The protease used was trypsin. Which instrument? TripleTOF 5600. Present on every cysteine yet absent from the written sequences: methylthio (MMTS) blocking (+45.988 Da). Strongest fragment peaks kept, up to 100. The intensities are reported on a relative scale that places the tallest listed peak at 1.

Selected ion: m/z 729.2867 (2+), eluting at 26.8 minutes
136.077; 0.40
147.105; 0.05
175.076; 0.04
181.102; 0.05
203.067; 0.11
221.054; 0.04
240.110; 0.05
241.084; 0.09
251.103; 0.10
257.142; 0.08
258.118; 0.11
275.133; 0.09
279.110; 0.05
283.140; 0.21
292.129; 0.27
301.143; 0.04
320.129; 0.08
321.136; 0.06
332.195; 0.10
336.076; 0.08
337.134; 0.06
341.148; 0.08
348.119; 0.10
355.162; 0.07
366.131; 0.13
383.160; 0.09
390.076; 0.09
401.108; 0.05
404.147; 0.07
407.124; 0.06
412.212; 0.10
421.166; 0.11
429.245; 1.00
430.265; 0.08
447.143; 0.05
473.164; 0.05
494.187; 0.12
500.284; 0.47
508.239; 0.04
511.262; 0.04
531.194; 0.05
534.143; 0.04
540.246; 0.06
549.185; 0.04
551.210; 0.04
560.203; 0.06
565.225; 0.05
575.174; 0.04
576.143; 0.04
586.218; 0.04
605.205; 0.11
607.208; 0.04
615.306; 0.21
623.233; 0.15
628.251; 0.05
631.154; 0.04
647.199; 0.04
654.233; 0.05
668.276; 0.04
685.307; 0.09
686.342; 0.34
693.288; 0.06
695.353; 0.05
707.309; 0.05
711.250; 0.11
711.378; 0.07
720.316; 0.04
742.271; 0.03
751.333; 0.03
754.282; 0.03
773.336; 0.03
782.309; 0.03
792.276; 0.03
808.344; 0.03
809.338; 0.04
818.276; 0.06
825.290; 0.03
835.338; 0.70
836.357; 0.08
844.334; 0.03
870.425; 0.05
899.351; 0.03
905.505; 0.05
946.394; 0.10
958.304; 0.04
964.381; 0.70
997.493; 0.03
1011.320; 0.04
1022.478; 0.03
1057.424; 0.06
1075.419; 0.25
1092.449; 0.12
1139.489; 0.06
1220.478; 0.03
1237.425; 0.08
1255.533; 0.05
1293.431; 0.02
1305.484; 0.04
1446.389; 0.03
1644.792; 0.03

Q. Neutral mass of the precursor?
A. Using (m/z − 1.00728) × 2, the mass is 1456.559 Da.

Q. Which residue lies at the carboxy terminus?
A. Lysine [K].

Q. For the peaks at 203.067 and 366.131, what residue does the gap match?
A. The spacing comes out at 163.064. That corresponds to tyrosine (Y), residue mass 163.063.

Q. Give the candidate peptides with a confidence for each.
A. SDYQECADAPGQK (confidence 99%)

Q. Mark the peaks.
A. 429.245 (y4) | 835.338 (y8) | 964.381 (y9) | 500.284 (y5) | 136.077 (imm Y) | 686.342 (y7) | 292.129 (int. YQ) | 1075.419 (y10-NH3) | 615.306 (y6) | 283.140 (int. PGQ) | 623.233 (b5) | 366.131 (b3) | 1092.449 (y10) | 494.187 (b4) | 203.067 (b2) | 332.195 (y3) | 348.119 (b3-H2O) | 412.212 (y4-NH3) | 946.394 (y9-H2O) | 341.148 (int. DAPG) | 355.162 (int. ADAP) | 628.251 (y11++) | 1255.533 (y11) | 958.304 (b8) | 1011.320 (b9-H2O) | 1293.431 (b12-H2O)

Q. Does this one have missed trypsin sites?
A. No missed cleavages.